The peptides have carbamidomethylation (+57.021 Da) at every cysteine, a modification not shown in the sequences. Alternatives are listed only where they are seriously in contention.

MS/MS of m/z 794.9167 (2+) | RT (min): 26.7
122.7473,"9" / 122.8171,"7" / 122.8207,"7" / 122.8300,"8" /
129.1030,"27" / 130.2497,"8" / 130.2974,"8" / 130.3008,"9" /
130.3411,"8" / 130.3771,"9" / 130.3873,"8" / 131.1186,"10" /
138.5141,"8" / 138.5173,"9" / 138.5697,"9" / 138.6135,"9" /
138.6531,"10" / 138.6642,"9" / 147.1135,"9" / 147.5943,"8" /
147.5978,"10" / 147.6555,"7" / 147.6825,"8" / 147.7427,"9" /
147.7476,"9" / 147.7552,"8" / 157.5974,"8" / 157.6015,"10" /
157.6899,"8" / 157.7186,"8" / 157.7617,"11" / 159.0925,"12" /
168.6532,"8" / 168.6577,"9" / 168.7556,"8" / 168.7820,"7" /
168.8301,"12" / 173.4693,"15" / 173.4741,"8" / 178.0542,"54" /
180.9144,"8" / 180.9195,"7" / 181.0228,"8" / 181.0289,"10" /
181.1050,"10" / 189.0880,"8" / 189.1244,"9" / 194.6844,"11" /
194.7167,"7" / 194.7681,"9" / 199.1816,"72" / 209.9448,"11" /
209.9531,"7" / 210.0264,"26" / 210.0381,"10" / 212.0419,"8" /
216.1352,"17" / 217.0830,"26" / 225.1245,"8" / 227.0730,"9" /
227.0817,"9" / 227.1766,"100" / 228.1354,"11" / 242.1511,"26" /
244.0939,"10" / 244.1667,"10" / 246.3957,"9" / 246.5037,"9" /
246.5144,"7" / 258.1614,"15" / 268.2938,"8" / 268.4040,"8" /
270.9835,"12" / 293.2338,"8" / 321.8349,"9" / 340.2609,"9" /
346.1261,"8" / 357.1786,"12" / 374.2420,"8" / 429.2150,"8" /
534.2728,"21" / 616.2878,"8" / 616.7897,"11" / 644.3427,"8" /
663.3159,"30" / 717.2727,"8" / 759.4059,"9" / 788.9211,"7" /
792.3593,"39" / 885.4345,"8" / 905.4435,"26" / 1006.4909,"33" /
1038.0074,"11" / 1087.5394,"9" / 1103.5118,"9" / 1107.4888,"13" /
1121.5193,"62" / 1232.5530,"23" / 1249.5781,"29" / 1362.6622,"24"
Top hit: LLLQDTLEECNIK, probability 99%
Modifications: only the fixed ones
Molecular formula: C68H117N17O24S
Monoisotopic mass: 1587.8178 Da
Error: +0.7 ppm
Bonds covered: 10 of 12
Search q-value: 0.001
Source protein: Uridylate kinase (pyrH, Q1Q2J3)
Position in protein: 95-107
Observed mass: 1587.819 Da
Stretches of unproven order: N11-I12
Fragment matches: 129.1030 -> y1-H2O | 147.1135 -> y1 | 199.1816 -> a2 | 227.1766 -> b2 | 340.2609 -> b3 | 357.1786 -> internal LQD | 374.2420 -> y3 | 534.2728 -> y4 | 616.2878 -> y10-H2O++ | 616.7897 -> y10-H2O++ isotope | 663.3159 -> y5 | 792.3593 -> y6 | 905.4435 -> y7 | 1006.4909 -> y8 | 1103.5118 -> y9-H2O | 1121.5193 -> y9 | 1232.5530 -> y10-NH3 | 1249.5781 -> y10 | 1362.6622 -> y11

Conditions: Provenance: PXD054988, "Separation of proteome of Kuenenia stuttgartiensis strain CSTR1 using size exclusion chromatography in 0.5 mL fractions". The sample analysed here came from Candidatus Kuenenia stuttgartensis. Conditions of this sample: run type: fraction series; strain: CSTR1; material: cell extract; extract: size exclusion fraction F4 (0.5 mL); fraction: F4. The peptides come from proteins digested with trypsin. Data were collected with HCD fragmentation on Orbitrap Fusion.